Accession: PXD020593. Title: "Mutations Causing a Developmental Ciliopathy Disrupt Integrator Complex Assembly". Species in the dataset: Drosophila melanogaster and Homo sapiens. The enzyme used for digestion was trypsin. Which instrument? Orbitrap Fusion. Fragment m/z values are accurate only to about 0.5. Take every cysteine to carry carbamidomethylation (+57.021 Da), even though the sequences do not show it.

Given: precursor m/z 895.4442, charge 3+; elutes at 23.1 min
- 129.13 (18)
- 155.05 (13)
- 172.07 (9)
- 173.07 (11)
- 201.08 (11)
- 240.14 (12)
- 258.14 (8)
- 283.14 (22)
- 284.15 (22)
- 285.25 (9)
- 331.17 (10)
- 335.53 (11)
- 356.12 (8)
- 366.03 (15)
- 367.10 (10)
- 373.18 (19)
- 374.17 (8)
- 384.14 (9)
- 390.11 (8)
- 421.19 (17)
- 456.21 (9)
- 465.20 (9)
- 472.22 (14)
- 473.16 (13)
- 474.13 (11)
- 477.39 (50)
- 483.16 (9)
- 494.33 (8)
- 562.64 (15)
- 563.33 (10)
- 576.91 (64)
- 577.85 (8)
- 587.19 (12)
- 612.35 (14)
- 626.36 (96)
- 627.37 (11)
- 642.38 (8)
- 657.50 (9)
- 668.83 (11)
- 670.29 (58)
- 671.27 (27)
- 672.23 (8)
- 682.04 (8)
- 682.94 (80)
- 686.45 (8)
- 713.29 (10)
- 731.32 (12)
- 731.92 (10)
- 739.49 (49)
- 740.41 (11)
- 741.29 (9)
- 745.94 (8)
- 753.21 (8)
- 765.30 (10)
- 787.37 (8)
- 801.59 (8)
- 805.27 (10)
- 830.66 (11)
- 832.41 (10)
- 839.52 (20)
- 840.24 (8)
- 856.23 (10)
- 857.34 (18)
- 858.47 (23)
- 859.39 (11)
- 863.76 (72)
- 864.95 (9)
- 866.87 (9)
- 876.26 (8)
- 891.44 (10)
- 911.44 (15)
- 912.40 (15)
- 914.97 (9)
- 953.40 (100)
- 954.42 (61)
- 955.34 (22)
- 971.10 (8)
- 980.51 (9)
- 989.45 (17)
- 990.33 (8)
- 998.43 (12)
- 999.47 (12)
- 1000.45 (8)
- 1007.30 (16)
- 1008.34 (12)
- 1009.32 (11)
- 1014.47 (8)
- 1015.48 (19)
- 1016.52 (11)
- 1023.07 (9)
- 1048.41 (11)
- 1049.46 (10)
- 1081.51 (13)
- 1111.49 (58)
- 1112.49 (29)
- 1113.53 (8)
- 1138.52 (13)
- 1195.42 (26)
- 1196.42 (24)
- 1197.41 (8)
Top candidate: EKYPMGGLMPGQTVGGGAPGEPVTPTR
Conf.: confident
Alternative assignments: n/a
Modifications: none
Molecular formula: C116H186N32O37S2
Monoisotopic mass: 2683.3098 Da
Cleavages seen: 9 of 26
Order not fixed by the main ion series: E1-Y3, P4-L8, P10-G15, G17-A18, G20-E21, P22-T24, P25-R27
Identified fragments: 258.14 -> b2 or y2-18 | 356.12 -> y3-17 | 373.18 -> y3 | 421.19 -> b3 | 456.21 -> y4-18 | 477.39 -> y9^2 | 670.29 -> y6 | 671.27 -> y6 iso1 | 753.21 -> y16-18^2 | 839.52 -> y18^2 | 856.23 -> y8 | 866.87 -> b18^2 | 876.26 -> b8 | 914.97 -> b19^2 | 953.40 -> y9 | 954.42 -> y9 iso1 | 1007.30 -> b9 | 1008.34 -> b9 iso1 | 1081.51 -> y11 | 1138.52 -> y12